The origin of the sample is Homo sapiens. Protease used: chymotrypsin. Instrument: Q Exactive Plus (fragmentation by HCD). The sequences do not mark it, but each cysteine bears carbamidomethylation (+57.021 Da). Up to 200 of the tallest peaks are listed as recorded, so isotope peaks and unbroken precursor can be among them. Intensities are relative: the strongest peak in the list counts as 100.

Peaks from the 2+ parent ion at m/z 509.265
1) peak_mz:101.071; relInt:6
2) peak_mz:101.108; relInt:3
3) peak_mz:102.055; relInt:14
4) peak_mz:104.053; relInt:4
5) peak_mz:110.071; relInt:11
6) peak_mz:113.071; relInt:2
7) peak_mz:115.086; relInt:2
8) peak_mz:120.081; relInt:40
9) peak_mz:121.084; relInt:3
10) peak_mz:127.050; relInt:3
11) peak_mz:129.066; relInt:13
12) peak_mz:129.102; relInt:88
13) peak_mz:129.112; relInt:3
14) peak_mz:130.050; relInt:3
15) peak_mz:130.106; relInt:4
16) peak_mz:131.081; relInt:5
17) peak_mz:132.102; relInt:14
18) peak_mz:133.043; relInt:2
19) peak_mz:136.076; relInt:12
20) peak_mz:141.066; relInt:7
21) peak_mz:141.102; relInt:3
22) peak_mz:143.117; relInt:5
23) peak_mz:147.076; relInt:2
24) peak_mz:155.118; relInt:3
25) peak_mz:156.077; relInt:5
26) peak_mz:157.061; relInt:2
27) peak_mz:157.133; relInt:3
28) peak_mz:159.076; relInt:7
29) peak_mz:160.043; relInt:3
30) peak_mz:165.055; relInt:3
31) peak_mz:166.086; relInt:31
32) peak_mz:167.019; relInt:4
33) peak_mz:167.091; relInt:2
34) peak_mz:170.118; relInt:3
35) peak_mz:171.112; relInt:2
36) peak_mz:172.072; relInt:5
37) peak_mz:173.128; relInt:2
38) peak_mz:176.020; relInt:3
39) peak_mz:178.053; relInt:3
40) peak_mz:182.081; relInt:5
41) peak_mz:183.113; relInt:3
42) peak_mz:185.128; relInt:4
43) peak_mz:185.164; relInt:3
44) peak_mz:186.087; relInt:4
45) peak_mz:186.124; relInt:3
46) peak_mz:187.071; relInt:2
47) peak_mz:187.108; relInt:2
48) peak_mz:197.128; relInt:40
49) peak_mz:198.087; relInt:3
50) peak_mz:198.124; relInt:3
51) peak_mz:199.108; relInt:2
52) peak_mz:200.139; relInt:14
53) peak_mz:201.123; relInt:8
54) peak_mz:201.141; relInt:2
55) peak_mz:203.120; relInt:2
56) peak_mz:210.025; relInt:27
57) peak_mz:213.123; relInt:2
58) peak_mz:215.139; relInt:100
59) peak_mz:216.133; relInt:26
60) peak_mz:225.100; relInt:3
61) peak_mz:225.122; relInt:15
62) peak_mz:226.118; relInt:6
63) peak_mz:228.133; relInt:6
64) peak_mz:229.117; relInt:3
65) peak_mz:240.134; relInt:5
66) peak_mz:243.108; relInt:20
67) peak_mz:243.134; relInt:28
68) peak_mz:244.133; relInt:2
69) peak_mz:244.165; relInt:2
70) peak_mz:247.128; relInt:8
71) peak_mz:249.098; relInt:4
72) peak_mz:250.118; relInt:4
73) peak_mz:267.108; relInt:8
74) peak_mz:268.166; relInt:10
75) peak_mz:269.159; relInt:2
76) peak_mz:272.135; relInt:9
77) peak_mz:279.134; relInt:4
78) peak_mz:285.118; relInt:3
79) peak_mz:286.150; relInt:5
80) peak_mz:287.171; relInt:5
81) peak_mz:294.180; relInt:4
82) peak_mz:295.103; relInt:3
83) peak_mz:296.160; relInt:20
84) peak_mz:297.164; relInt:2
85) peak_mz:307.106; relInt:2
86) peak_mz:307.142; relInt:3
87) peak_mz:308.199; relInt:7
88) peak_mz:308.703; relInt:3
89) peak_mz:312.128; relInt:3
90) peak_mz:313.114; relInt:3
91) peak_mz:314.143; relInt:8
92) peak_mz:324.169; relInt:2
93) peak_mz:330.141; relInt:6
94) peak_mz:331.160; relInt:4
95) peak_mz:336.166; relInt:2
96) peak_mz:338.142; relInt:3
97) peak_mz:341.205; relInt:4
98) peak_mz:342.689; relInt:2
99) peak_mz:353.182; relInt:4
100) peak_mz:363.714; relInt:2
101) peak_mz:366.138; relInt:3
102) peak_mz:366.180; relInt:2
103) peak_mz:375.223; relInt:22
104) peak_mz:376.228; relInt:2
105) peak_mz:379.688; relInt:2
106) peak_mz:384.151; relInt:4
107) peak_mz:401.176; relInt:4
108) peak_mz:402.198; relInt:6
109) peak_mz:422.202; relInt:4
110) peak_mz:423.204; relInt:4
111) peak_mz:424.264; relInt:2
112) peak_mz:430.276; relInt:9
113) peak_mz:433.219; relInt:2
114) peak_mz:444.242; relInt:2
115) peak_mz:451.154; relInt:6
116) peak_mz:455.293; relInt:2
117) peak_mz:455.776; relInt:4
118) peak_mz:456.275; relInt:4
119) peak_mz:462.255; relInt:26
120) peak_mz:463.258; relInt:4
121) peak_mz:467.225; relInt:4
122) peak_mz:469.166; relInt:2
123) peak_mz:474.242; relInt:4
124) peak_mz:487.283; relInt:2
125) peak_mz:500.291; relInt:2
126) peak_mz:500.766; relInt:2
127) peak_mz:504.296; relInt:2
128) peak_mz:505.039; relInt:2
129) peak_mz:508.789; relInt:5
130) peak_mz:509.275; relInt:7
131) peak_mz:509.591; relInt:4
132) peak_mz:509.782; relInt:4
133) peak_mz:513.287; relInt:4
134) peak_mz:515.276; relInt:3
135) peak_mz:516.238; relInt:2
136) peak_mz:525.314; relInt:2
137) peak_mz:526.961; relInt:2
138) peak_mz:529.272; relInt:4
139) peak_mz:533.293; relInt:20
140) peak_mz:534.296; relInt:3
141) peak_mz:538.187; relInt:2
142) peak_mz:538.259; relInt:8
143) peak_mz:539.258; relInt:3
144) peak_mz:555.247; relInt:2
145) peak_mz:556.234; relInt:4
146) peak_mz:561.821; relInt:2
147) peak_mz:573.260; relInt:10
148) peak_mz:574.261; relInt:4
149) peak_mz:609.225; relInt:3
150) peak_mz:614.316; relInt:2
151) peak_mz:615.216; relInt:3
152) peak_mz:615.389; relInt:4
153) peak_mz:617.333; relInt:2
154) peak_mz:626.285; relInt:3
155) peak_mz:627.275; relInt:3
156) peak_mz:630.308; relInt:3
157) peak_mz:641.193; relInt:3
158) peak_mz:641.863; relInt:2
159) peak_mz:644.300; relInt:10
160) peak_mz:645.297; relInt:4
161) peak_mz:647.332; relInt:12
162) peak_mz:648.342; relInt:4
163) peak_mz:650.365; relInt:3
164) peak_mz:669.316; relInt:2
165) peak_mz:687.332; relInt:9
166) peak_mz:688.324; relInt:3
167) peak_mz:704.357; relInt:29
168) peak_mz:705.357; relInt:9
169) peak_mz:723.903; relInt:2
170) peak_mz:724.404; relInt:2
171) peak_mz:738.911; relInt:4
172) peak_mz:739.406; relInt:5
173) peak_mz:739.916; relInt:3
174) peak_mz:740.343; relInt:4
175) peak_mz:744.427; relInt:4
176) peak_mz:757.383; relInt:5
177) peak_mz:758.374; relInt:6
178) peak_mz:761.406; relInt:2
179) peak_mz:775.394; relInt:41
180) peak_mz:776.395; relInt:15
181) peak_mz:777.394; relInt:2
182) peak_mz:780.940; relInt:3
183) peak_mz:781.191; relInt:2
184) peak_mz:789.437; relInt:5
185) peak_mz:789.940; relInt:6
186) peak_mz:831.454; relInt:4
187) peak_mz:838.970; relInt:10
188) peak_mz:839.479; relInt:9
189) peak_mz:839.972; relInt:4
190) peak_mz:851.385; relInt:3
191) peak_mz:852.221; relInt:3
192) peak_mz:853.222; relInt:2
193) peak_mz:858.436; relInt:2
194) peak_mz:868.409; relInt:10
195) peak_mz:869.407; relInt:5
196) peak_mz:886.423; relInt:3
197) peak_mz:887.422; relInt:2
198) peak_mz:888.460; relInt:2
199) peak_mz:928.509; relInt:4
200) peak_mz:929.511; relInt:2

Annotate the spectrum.
m/z 132.10: y1+ +L
m/z 247.13: y2+ +D
m/z 375.22: y3+ +K
m/z 462.26: y4+ +S
m/z 533.29: y5+ +A
m/z 647.33: y6+ +N
m/z 324.17: y6++
m/z 704.36: y7+ +G
m/z 775.39: y8+ +A
m/z 243.13: b2+ +EL
m/z 886.42: b9+
m/z 229.12: y2-H2O+
m/z 444.24: y4-H2O+
m/z 630.31: y6-NH3+
m/z 687.33: y7-NH3+
m/z 757.38: y8-H2O+
m/z 758.37: y8-NH3+
m/z 379.69: y8-NH3++
m/z 225.12: b2-H2O+
m/z 296.16: b3-H2O+
m/z 353.18: b4-H2O+
m/z 467.23: b5-H2O+
m/z 538.26: b6-H2O+
m/z 868.41: b9-H2O+
m/z 102.06: a1+
m/z 215.14: a2+
m/z 858.44: a9+
m/z 243.11: internal AGN
m/z 269.16: internal ASK-H2O
m/z 287.17: internal ASK
m/z 314.14: internal AGNA
m/z 330.14: internal GNAS
m/z 331.16: internal SKD
m/z 402.20: internal ASKD
m/z 101.11: K immonium
m/z 297.16: b3-H2O+ isotope
m/z 376.23: y3+ isotope
m/z 463.26: y4+ isotope
m/z 534.30: y5+ isotope
m/z 539.26: b6-H2O+ isotope
m/z 705.36: y7+ isotope
m/z 776.40: y8+ isotope
m/z 777.39: y8+ 2nd isotope
m/z 869.41: b9-H2O+ isotope
m/z 887.42: b9+ isotope

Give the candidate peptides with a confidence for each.
ELAGNASKDL [0.99]